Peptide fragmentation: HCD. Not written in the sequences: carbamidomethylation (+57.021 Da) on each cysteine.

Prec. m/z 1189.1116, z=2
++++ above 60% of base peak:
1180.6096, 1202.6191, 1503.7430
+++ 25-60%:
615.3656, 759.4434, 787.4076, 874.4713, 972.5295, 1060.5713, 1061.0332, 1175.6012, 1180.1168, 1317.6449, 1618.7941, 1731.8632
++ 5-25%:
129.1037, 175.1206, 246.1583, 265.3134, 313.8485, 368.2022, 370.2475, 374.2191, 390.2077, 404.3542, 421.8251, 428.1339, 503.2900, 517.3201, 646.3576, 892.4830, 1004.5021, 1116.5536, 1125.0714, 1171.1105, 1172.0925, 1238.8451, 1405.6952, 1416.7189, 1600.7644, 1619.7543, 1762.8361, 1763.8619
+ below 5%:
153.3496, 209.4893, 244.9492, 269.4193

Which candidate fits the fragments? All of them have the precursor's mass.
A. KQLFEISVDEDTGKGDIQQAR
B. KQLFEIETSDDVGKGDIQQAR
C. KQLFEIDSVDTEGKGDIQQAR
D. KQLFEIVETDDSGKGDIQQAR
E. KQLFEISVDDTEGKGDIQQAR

Best fit: C

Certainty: near certain
Peaks accounted for:
1180.6096 precursor-NH3 2+
1503.7430 y14
1202.6191 y11
874.4713 b7
1317.6449 y12
1180.1168 precursor-H2O 2+
615.3656 y5
1618.7941 y15
787.4076 y7
1061.0332 y19 2+
1175.6012 b10
972.5295 y9
1060.5713 b9
759.4434 b6
1731.8632 y16
1125.0714 y20 2+
1762.8361 b16
1416.7189 y13
646.3576 b5
1004.5021 y18 2+
1116.5536 y20-NH3 2+
1405.6952 b12
175.1206 y1
370.2475 b3
1600.7644 y15-H2O
390.2077 LFE internal
517.3201 b4
503.2900 LFEI internal
374.2191 y3
246.1583 y2